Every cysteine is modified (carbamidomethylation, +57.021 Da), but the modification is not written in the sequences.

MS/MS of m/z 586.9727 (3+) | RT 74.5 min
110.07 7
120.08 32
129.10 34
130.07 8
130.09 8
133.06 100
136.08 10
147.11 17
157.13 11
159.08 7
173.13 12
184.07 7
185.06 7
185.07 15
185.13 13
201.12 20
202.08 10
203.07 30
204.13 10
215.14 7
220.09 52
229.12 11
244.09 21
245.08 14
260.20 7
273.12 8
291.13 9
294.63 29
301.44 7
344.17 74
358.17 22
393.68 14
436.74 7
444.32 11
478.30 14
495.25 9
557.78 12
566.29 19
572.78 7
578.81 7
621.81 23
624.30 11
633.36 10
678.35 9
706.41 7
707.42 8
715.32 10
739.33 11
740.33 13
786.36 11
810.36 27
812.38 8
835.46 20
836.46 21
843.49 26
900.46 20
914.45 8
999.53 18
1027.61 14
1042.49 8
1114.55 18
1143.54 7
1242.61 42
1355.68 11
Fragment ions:
133.06 y1 +N
220.09 y2 +S
291.13 y3 +A
201.12 b2 +VT
900.46 b7
999.53 b8 +V
1114.55 b9 +D
557.78 b9^2+
1242.61 b10 +Q
621.81 b10^2+
1355.68 b11 +I
678.35 b11^2+
202.08 y2-H2O
203.07 y2-NH3
273.12 y3-H2O
1143.54 y10-NH3
173.13 a2
Matches:
- VTELRDWVDQILASN (prob. 0.99)
Calculated mass: 1757.8948 Da; Precursor mass error: +0.8 ppm; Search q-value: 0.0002; Taxon: Danio rerio; Precursor neutral mass: 1757.896 Da

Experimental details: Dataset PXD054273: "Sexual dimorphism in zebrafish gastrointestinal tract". Sample species: Danio rerio. Recorded for this sample: material: gastrointestinal tract. Cleavage enzyme: trypsin. The instrument in this experiment was Q Exactive HF; ions were fragmented by HCD.